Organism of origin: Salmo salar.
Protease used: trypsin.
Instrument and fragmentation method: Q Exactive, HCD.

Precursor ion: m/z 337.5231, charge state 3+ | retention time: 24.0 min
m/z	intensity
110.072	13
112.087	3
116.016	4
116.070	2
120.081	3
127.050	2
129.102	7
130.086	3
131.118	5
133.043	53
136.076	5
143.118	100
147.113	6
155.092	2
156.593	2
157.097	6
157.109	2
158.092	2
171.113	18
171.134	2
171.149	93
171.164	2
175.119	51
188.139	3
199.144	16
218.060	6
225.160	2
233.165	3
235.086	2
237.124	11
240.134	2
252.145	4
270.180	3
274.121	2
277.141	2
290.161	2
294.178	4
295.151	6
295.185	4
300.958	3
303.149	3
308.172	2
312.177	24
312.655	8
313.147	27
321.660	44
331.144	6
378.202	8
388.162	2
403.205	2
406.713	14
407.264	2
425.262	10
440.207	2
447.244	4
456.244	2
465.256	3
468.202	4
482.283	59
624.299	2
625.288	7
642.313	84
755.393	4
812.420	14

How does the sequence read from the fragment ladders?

The precursor's neutral mass is 1009.547 Da, given m/z 337.5231 and charge 3+.

y ions: C-terminus first, starting mass water plus a proton (19.018):
y1 175.119: +156.101 = R
y2 312.177: +137.058 = H
y3 425.262: +113.085 = L/I
y4 482.283: +57.021 = G
y5 642.313: +160.030 = C(+57.02)
y6 755.393: +113.080 = L/I
y7 812.420: +57.027 = G
Last y ion to MH+: 198.13 = perhaps V + V

Reading, N- to C-terminus: [198.13]GLC[Carbamidomethyl]GLHR (unresolved stretches are given as masses). L is written for L/I.

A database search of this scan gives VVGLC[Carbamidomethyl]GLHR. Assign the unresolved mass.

Gap 198.13 -> VV (198.137)
The whole peptide comes to 1009.549 Da, against 1009.547 measured.

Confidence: 0.99
Fragment ions: 110.072 -> Imm-H; 112.087 -> Imm-R-NH3; 129.102 -> internal VG-CO; 133.043 -> Imm-C(cam); 143.118 -> internal GL-CO; 156.593 -> y2(2+); 157.097 -> internal VG; 157.109 -> y1-H2O; 158.092 -> y1-NH3; 171.113 -> internal GL; 171.149 -> a2; 175.119 -> y1; 199.144 -> b2; 218.060 -> internal C[Carbamidomethyl]G; 270.180 -> internal VGL; 274.121 -> internal LC[Carbamidomethyl]; 295.151 -> y2-NH3; 308.172 -> internal GLH; 312.177 -> y2; 313.147 -> y5-NH3(2+); 321.660 -> y5(2+); 331.144 -> internal GLC[Carbamidomethyl]; 378.202 -> y6(2+); 388.162 -> internal GLC[Carbamidomethyl]G; 406.713 -> y7(2+); 425.262 -> y3; 456.244 -> y8(2+); 465.256 -> y4-NH3; 468.202 -> internal C[Carbamidomethyl]GLH; 482.283 -> y4; 625.288 -> y5-NH3; 642.313 -> y5; 755.393 -> y6; 812.420 -> y7